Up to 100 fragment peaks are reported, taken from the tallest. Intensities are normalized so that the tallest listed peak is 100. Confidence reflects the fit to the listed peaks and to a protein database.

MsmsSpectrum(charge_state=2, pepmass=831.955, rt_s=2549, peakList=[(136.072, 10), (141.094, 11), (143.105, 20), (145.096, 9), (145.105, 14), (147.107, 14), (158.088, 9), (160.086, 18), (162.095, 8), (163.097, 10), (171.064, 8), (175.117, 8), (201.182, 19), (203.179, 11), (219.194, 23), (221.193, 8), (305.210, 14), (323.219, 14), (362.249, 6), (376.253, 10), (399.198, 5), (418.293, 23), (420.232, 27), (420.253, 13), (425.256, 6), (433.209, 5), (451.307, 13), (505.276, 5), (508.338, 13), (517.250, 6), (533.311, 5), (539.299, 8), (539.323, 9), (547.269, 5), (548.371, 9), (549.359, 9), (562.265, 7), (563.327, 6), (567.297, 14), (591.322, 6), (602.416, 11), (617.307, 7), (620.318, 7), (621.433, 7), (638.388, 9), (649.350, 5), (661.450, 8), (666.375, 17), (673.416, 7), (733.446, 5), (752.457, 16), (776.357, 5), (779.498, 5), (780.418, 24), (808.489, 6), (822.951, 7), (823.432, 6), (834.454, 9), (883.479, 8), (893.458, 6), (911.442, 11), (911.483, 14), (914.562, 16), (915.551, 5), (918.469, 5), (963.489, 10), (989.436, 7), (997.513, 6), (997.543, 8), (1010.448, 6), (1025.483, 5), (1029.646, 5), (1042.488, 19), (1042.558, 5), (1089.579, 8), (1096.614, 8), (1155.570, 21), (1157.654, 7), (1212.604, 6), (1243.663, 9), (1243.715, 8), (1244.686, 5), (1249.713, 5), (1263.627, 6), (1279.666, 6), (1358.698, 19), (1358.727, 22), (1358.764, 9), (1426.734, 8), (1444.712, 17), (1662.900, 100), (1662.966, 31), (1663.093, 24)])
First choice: [+304.2054]-DFVNMMLGK[+304.2054] (confidence 99%)
PTMs: an iTRAQ 8-plex tag on the N-terminus and an iTRAQ 8-plex tag on K9; Intensity explained: 35%; Protein: Allograft inflammatory factor 1-like (Aif1l, Q9EQX4); Protein positions: 107-115; Observed mass: 1661.895 Da; Order taken from the database: none
Peak assignments:
tag ion 305.210
b1 420.232
y1 451.307
y2 508.338
a2 539.323
b2 567.297
y3 621.433
a3 638.388
b3 666.375
y4 752.457
b4 780.418
parent-H2O 2+ 822.951
parent-NH3 2+ 823.432
b5-H2O 893.458
b5 911.442
y6 997.543
b6-NH3 1025.483
b6 1042.488
y7 1096.614
b7 1155.570
b8 1212.604
y8 1243.663
parent 1662.900

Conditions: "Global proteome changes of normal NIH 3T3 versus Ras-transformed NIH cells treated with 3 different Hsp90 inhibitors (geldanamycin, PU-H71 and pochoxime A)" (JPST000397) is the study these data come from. The specimen is from Mus musculus. Experimental condition: material: cultured fibroblast cells; time: 24 h treatment; medium: DMEM with 10% fetal bovine serum; mixed in run: normal NIH-3T3 and Ras-transformed NIH-3T3 cells treated with vehicle (DMSO), geldanamycin, PU-H71 or pochoxime A. Proteolytic enzyme: trypsin. Measured on TripleTOF 5600.